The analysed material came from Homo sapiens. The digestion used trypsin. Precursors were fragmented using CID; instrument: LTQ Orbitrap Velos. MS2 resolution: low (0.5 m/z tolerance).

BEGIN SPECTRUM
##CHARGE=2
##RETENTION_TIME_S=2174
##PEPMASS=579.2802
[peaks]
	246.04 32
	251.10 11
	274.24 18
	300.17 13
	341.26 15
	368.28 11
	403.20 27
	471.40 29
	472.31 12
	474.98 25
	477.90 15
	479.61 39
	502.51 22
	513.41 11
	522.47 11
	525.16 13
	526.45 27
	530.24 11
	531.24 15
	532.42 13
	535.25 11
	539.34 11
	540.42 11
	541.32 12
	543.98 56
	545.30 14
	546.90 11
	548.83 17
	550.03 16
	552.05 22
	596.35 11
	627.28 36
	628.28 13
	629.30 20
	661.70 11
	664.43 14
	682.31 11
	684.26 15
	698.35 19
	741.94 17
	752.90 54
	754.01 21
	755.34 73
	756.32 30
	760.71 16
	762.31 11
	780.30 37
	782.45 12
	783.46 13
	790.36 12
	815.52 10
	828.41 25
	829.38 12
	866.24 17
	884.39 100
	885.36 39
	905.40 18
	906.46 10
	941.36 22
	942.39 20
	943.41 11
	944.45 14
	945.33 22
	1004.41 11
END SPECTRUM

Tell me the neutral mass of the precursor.
1156.546 Da [(m/z − 1.00728) × 2].

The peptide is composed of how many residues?
The peptide is 10 residues long.

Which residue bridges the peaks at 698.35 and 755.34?
For a gap of 56.99, the match is glycine (G), with residue mass 57.02.

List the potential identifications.
C[Carbamidomethyl]LEGAC[Carbamidomethyl]VVNK[Label:13C(6)15N(2)] [confident]

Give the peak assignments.
m/z 884.39: y8
m/z 755.34: y7
m/z 885.36: y8 isotope
m/z 627.28: y5
m/z 246.04: a2
m/z 756.32: y7 isotope
m/z 403.20: b3
m/z 698.35: y6
m/z 274.24: b2
m/z 531.24: b5
m/z 628.28: y5 isotope
m/z 790.36: b7
m/z 368.28: y3
m/z 251.10: y2-H2O

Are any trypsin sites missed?
No missed cleavages.

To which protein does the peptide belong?
Prolow-density lipoprotein receptor-related protein 1 (LRP1, Q07954), residues 4347 to 4356.

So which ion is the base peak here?
m/z 884.39 represents y8, namely the last 8 residues (EGACVVNK), charge 1+.

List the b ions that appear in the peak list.
b2, b3, b5 and b7.